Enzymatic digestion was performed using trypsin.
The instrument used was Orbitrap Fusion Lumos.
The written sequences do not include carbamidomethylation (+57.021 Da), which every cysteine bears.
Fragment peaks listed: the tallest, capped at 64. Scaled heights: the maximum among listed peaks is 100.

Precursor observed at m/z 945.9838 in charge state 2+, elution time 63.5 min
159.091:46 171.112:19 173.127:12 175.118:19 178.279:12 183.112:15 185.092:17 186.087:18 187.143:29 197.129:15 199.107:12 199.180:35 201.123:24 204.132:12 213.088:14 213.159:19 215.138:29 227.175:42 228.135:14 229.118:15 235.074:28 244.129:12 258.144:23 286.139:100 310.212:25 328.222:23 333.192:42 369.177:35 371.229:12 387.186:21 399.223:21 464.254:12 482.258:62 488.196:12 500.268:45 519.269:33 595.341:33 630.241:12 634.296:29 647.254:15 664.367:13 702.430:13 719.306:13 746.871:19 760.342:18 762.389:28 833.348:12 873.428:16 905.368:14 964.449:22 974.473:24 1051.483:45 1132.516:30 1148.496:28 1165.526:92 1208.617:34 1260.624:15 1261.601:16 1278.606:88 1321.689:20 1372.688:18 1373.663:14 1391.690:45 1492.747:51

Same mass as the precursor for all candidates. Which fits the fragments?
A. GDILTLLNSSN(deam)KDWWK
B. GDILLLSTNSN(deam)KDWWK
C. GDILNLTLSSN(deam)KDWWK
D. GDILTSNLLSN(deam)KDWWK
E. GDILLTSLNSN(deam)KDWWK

A = GDILTLLNSSN(deam)KDWWK. Matched b and y ions stand at 15 for A, 10 for B, 11 for C, 12 for D and 11 for E.

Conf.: 95%
Fragment assignments: W immonium = 159.091 | internal LT-CO = 187.143 | internal LT-H2O = 197.129 | internal IL-CO = 199.180 | internal DI-CO = 201.123 | internal LT = 215.138 | internal IL = 227.175 | internal LN = 228.135 | internal DI = 229.118 | internal N(deam)K = 244.129 | a3 = 258.144 | b3 = 286.139 | internal ILT-H2O = 310.212 | internal ILT = 328.222 | y2 = 333.192 | a4 = 371.229 | b4 = 399.223 | b5-H2O = 482.258 | b5 = 500.268 | y3 = 519.269 | b6-H2O = 595.341 | y4 = 634.296 | y12²⁺ = 746.871 | y5 = 762.389 | y7 = 964.449 | y8 = 1051.483 | y9-NH3 = 1148.496 | y9 = 1165.526 | y10 = 1278.606 | b13 = 1372.688 | y11 = 1391.690 | y12 = 1492.747